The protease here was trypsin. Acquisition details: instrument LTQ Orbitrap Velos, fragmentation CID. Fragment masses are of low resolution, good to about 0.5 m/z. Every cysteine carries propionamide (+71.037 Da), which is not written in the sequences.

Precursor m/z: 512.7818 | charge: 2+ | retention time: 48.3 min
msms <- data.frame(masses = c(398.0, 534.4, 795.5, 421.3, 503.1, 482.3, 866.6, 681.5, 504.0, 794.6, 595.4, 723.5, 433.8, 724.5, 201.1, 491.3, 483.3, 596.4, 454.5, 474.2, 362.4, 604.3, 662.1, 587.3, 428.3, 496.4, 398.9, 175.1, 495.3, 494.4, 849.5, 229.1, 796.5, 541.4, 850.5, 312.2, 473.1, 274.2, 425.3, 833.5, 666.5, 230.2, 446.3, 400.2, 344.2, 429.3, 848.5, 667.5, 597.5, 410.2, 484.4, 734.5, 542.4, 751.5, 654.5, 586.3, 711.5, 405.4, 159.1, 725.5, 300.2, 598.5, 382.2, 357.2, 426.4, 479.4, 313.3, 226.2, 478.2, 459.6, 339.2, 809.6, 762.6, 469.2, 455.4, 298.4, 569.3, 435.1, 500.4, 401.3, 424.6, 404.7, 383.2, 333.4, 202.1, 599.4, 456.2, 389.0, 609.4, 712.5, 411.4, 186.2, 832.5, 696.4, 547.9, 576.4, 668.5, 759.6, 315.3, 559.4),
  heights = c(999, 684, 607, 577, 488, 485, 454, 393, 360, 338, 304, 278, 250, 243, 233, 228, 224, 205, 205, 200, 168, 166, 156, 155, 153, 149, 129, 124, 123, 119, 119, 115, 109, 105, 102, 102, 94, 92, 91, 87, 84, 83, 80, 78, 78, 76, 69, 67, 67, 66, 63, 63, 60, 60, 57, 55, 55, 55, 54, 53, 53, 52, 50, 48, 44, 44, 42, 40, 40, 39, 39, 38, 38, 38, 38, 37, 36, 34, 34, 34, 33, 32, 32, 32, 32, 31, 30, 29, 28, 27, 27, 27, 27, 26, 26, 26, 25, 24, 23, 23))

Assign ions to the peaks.
y4 = 534.4, y6 = 795.5, y3 = 421.3, y7 = 866.6, y5 = 681.5, y7++ = 433.8, b5 = 491.3, b5-NH3 = 474.2, b6 = 604.3, b6-NH3 = 587.3, y1 = 175.1, y7-NH3 = 849.5, y6 iso1 = 796.5, y2 = 274.2, b8-NH3 = 833.5, b3 = 230.2, b4 = 344.2, b7-NH3 = 734.5, b7 = 751.5, b6-H2O = 586.3, b2 = 159.1, b8-H2O = 832.5

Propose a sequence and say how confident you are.
SAANFIFVR, probability 99%